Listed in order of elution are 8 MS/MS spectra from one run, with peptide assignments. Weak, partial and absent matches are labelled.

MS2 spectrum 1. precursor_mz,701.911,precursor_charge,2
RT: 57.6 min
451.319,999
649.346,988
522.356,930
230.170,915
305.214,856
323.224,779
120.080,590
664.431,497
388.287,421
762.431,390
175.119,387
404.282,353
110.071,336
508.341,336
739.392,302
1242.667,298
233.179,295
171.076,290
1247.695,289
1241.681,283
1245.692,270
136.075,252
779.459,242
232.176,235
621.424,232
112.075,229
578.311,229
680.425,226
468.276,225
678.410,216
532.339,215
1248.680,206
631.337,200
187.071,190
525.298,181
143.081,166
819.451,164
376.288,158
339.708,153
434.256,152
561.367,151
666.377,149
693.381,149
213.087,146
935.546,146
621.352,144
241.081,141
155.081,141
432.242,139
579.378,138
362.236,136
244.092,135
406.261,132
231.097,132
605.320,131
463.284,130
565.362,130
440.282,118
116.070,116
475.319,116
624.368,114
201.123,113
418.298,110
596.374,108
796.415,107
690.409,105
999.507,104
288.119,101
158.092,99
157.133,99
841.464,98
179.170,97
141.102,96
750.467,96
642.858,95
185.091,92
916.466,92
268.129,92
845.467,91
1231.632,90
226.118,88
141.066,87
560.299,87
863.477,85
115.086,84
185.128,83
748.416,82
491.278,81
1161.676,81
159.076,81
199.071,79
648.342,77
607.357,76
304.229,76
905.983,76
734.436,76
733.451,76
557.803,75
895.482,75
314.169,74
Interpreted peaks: [(136.08, "imm(Y)"), (305.21, "cleaved tag"), (440.28, "a1"), (451.32, "y1"), (468.28, "b1"), (508.34, "y2"), (525.30, "b2"), (596.37, "a3"), (624.37, "b3"), (664.43, "y4"), (739.39, "b4"), (762.43, "y5-17"), (779.46, "y5"), (796.42, "b5"), (895.48, "b6"), (935.55, "y7")]
Rank 1: [+304.2071]-YGVN[+0.9840]GVGK[+304.2071] - 99%
Source protein: Glia-derived nexin (SERPINE2, P07093) | Measured neutral mass: 1401.807 Da

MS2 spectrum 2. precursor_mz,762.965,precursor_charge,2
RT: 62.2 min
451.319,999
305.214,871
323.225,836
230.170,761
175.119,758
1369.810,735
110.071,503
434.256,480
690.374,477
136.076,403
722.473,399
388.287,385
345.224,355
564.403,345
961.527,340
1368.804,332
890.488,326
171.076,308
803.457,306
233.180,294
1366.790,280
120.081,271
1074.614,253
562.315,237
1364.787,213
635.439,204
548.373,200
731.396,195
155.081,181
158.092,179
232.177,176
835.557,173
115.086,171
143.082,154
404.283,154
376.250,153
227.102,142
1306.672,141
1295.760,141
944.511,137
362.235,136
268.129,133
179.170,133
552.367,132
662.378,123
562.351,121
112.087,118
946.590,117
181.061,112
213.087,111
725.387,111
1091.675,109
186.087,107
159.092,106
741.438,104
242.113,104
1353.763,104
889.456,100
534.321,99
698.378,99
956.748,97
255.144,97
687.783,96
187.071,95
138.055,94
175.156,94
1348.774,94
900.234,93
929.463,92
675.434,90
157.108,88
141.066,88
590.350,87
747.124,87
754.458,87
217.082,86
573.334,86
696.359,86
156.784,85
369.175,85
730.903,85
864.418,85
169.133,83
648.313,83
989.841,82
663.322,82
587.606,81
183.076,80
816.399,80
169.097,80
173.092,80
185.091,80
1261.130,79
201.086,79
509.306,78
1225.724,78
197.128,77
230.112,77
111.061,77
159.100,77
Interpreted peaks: [(305.21, "cleaved tag"), (434.26, "b1"), (451.32, "y1"), (534.32, "a2"), (562.32, "b2"), (564.40, "y2"), (635.44, "y3"), (662.38, "a3"), (690.37, "b3"), (722.47, "y4"), (754.46, "prec-17^2+"), (803.46, "b4"), (835.56, "y5"), (890.49, "b5"), (946.59, "y6-17"), (961.53, "b6"), (1074.61, "b7"), (1091.68, "y7")]
Rank 1: [+304.2071]-Q[+0.9840]QQLSALK[+304.2071] - 99%
Source protein: Myosin-10 (MYH10, P35580) | Measured neutral mass: 1523.915 Da

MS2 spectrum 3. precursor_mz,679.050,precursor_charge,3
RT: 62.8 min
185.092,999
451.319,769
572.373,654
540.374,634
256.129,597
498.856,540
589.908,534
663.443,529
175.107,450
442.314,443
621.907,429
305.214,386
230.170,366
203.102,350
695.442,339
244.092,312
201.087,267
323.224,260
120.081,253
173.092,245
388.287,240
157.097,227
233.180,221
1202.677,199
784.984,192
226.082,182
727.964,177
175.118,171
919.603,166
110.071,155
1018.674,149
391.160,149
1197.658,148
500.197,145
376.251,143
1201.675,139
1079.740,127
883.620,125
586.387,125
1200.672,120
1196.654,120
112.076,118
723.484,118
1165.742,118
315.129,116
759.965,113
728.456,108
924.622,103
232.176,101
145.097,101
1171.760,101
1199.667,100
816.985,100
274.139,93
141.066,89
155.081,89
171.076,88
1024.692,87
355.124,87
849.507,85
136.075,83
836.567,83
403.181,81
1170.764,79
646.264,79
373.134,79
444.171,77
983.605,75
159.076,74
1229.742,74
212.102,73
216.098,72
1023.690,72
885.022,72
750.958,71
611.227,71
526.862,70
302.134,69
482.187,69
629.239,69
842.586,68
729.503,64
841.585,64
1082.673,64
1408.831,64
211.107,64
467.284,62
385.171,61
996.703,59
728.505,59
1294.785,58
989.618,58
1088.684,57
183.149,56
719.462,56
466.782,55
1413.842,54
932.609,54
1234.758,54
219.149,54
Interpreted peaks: [(120.08, "imm(F)"), (175.11, "a2"), (185.09, "b2-18"), (203.10, "b2"), (256.13, "b3-18"), (274.14, "b3"), (302.13, "internal TAE"), (305.21, "cleaved tag"), (315.13, "internal AEN"), (355.12, "internal ENE-18"), (373.13, "internal ENE"), (385.17, "b4-18"), (391.16, "internal NEF"), (403.18, "b4"), (442.31, "y2^2+"), (444.17, "internal AENE"), (451.32, "y1"), (498.86, "y3^2+"), (500.20, "b5-17"), (540.37, "y4-64^2+"), (572.37, "y4^2+"), (589.91, "y5-64^2+"), (621.91, "y5^2+"), (629.24, "b6-17"), (646.26, "b6"), (663.44, "y6-64^2+"), (695.44, "y6^2+"), (727.96, "y7-64^2+"), (750.96, "y7-18^2+"), (759.97, "y7^2+"), (784.98, "y8-64^2+"), (816.99, "y8^2+"), (883.62, "y2"), (996.70, "y3"), (1079.74, "y4-64")]
Rank 1: TTAENEFVM[+15.9949]LK[+304.2071]K[+304.2071] - 99%
Source protein: Keratin, type II cytoskeletal 5 (KRT5, P13647) | Measured neutral mass: 2034.128 Da

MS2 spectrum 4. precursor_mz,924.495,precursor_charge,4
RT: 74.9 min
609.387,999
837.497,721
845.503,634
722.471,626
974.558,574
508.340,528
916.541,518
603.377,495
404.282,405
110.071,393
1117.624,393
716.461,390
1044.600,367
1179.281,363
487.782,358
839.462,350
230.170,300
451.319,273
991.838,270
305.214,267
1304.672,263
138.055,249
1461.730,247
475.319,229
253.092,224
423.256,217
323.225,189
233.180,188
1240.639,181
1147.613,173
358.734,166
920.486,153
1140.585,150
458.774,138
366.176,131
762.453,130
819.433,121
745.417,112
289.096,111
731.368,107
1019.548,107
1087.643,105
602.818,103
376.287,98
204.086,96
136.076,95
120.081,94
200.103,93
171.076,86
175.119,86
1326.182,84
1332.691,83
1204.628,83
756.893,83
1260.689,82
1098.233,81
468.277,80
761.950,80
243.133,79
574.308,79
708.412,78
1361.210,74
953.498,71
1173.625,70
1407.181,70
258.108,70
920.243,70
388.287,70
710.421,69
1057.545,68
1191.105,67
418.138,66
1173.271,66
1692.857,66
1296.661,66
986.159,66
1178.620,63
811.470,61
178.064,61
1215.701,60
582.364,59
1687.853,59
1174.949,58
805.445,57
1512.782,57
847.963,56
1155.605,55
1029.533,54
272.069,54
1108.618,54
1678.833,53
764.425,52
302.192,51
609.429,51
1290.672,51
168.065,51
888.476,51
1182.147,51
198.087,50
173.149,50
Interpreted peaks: none made
Rank 1: unassigned
Measured neutral mass: 3693.951 Da

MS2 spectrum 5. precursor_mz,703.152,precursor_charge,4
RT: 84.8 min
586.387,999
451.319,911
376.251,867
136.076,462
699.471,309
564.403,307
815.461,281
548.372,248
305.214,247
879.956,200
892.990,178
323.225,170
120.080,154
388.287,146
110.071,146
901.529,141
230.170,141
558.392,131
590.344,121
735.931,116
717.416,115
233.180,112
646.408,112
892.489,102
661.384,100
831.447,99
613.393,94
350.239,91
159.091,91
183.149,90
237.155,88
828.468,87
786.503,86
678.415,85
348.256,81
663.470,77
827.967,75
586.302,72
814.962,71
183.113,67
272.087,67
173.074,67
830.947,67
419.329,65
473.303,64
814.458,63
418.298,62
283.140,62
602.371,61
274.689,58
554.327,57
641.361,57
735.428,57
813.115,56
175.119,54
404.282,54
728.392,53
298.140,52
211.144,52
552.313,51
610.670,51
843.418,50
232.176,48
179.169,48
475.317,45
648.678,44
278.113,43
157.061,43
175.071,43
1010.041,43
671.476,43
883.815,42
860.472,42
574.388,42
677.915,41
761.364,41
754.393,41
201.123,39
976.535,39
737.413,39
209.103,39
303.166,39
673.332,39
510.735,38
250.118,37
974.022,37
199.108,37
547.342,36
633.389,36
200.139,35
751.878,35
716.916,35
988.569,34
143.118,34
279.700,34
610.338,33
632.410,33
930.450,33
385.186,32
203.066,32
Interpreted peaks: [(120.08, "imm(F)"), (136.08, "imm(Y)"), (305.21, "cleaved tag"), (451.32, "y1"), (547.34, "b2"), (564.40, "y2"), (613.39, "b5^2+"), (646.41, "b3"), (663.47, "y3"), (677.92, "b6^2+"), (678.42, "b6^2+ 13C"), (735.43, "b7^2+"), (735.93, "b7^2+ 13C"), (827.97, "b9^2+"), (828.47, "b9^2+ 13C"), (892.49, "b10^2+"), (892.99, "b10^2+ 13C"), (974.02, "b11^2+")]
Rank 1: [+304.2071]-ELVFK[+304.2071]EDGQEYAQVIK[+304.2071] at M+1 - 80%; [+304.2071]-ELVFK[+304.2071]EDGQEYAQ[+0.9840]VIK[+304.2071] - 5%
Measured neutral mass: 2808.579 Da (M+1 peak)

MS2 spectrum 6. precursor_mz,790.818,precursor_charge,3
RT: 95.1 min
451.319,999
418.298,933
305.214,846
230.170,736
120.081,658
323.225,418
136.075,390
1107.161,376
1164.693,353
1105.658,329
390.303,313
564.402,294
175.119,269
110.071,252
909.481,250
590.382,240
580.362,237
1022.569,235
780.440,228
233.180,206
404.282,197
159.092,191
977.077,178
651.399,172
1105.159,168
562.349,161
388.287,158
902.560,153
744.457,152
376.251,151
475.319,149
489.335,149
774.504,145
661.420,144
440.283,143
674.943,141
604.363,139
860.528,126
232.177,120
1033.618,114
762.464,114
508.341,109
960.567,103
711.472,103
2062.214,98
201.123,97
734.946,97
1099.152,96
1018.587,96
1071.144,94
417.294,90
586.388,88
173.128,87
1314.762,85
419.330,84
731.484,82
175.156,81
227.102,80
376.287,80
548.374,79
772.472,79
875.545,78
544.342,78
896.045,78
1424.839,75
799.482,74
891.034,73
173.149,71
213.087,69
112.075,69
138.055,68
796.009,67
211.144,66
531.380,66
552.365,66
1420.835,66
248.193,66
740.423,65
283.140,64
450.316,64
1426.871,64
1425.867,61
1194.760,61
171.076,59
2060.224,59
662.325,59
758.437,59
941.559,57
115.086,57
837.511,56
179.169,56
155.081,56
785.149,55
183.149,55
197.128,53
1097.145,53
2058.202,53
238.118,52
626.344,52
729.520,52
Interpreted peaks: none made
Rank 1: unassigned
Measured neutral mass: 2369.432 Da

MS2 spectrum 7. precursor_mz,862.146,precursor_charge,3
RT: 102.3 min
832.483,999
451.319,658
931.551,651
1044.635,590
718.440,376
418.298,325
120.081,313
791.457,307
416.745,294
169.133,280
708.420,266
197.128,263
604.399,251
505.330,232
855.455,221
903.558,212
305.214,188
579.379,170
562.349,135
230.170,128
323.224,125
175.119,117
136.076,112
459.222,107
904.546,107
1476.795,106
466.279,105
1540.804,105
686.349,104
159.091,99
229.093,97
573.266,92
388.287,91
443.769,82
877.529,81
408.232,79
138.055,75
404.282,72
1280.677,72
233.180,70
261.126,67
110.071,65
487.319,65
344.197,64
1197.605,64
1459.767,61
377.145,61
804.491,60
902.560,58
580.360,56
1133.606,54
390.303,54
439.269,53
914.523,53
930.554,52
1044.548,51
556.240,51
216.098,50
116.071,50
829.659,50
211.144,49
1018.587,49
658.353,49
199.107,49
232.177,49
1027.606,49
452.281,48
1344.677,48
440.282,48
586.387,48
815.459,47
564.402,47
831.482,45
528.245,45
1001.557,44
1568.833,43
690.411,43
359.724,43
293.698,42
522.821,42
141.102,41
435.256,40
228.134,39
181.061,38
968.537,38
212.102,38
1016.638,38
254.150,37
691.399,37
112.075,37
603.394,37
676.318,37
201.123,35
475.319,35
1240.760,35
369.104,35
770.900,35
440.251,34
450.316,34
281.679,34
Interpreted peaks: [(120.08, "imm(F)"), (169.13, "internal PV-28"), (197.13, "internal PV"), (211.14, "internal LP"), (228.13, "internal NL"), (229.09, "internal NN"), (261.13, "internal LM[+15.9949]"), (281.68, "y2-17^2+"), (305.21, "cleaved tag"), (344.20, "internal PVF"), (377.15, "internal FDN"), (390.30, "a1"), (418.30, "b1"), (451.32, "y1"), (459.22, "internal PVFD"), (487.32, "b2-18"), (505.33, "b2"), (562.35, "y2-17"), (573.27, "internal PVFDN"), (579.38, "y2"), (586.39, "b3-18"), (604.40, "b3"), (686.35, "internal PVFDNL"), (690.41, "y3-18"), (691.40, "y3-17"), (708.42, "y3"), (718.44, "b4"), (770.90, "y10^2+"), (791.46, "y4-64"), (804.49, "a5"), (815.46, "b5-17"), (832.48, "b5"), (855.46, "y4"), (903.56, "a6"), (904.55, "y5-64"), (914.52, "b6-17"), (931.55, "b6"), (968.54, "y5"), (1016.64, "a7"), (1018.59, "y6-64"), (1027.61, "b7-17"), (1044.64, "b7"), (1133.61, "y7-64"), (1197.61, "y7"), (1240.76, "b9"), (1280.68, "y8-64"), (1344.68, "y8"), (1476.80, "y10-64"), (1540.80, "y10")]
Rank 1: [+304.2071]-ISVNNVLPVFDNLM[+15.9949]Q[+0.9840]QK[+304.2071] - 85%; [+304.2071]-ISVNNVLPVFDNLM[+15.9949]QQ[+0.9840]K[+304.2071] - 15%
Source protein: Cathepsin D (CTSD, P07339) | Measured neutral mass: 2583.416 Da

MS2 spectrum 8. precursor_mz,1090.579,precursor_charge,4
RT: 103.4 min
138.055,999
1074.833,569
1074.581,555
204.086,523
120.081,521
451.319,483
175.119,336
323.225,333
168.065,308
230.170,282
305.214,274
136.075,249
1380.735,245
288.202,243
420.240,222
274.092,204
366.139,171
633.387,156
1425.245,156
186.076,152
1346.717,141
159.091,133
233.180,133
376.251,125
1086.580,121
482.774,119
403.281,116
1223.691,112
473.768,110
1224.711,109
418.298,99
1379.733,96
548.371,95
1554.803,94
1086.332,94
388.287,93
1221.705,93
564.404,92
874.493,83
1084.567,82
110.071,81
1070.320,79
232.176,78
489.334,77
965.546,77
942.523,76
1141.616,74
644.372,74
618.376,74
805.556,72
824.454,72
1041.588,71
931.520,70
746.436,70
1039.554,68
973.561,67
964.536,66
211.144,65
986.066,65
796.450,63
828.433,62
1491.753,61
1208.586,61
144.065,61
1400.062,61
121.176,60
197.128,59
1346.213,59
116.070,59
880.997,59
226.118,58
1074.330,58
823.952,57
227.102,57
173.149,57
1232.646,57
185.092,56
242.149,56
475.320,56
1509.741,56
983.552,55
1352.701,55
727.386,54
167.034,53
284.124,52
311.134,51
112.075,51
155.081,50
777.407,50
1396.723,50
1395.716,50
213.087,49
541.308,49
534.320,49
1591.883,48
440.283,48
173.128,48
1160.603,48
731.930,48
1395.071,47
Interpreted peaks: none made
Rank 1: no confident match
Measured neutral mass: 4358.287 Da

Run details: Biological source: Homo sapiens. The proteins were cleaved with trypsin. Fragmentation: HCD; instrument: Orbitrap Exploris 480.